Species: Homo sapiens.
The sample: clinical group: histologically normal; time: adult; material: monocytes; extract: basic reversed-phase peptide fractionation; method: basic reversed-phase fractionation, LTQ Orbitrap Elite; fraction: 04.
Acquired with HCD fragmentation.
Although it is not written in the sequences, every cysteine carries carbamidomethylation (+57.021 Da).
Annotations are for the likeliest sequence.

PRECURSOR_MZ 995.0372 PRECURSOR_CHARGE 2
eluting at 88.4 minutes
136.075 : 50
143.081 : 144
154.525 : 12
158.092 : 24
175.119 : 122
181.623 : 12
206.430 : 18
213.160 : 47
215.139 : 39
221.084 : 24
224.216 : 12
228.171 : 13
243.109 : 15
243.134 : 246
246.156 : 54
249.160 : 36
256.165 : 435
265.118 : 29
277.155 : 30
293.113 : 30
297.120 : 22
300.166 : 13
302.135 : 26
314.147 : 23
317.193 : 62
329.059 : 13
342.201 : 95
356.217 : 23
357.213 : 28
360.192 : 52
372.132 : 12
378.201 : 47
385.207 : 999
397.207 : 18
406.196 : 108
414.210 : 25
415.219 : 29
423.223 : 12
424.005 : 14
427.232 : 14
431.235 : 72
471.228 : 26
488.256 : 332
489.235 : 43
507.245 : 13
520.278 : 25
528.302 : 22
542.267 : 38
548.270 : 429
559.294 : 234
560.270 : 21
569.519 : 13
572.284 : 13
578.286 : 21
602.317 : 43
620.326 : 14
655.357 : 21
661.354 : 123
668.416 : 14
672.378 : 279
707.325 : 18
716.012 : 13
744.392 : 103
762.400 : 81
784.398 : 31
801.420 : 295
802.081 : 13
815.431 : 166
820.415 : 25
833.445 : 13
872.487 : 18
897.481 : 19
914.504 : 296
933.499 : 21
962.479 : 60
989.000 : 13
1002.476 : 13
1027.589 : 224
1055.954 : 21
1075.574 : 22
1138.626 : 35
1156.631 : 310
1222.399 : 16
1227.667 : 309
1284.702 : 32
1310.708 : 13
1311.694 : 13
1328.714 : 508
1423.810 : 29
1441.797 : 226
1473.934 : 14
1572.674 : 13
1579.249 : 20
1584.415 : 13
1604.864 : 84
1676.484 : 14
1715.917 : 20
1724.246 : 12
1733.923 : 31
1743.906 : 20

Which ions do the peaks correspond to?
y(1)+ +R (175.119), y(2)+ +A (246.156), y(3)+ +A (317.193), y(4)+ +N (431.235), y(5)+ +G (488.256), y(6)+ +A (559.294), y(7)+ +L (672.378), y(8)+ +E (801.420), y(9)+ +L (914.504), y(10)+ +I (1027.589), y(11)+ +E (1156.631), y(12)+ +A (1227.667), y(13)+ +T (1328.714), y(14)+ +L (1441.797), y(15)+ +Y (1604.864), b(1)+ +(+43.01)-V (143.081), b(2)+ +L (256.165), b(3)+ +E (385.207), b(4)+ +Y (548.270), b(5)+ +L (661.354), b(6)+ +T (762.400), b(7)+ +A (833.445), b(8)+ +E (962.479), b(9)+ +I (1075.574), b(16)+ (1743.906), y(1)-NH3+ (158.092), y(3)-NH3+ (300.166), y(4)-NH3+ (414.210), y(5)-NH3+ (471.228), y(6)-NH3+ (542.267), y(7)-NH3+ (655.357), y(8)-NH3+ (784.398), y(9)-NH3+ (897.481), y(11)-H2O+ (1138.626), y(13)-H2O+ (1310.708), y(13)-NH3+ (1311.694), b(6)-H2O+ (744.392), b(7)-H2O+ (815.431), a(2)+ (228.171), a(3)+ (357.213), a(4)+ (520.278), a(16)+ (1715.917), LT internal (215.139), AGN internal (243.109), LE internal (243.134), YL-CO internal (249.160), EY-CO internal (265.118), YL internal (277.155), EY internal (293.113), TAE internal (302.135), AGNA internal (314.147), EIL internal (356.217), YLT-H2O internal (360.192), YLT internal (378.201), LEY internal (406.196), LTAE internal (415.219), EYLT internal (507.245), imm Y (136.075)

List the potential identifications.
(+43.01)-VLEYLTAEILELAGNAAR
Confidence: confident

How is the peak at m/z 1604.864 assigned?
m/z 1604.864, ion y(15)+, the last 15 residues (YLTAEILELAGNAAR), charge 1+.

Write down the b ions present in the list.
b1, b2, b3, b4, b5, b6, b7, b8, b9 and b16.

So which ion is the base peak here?
Ion: b(3)+. m/z: 385.207. Corresponds to the first 3 residues (VLE), charge 1+.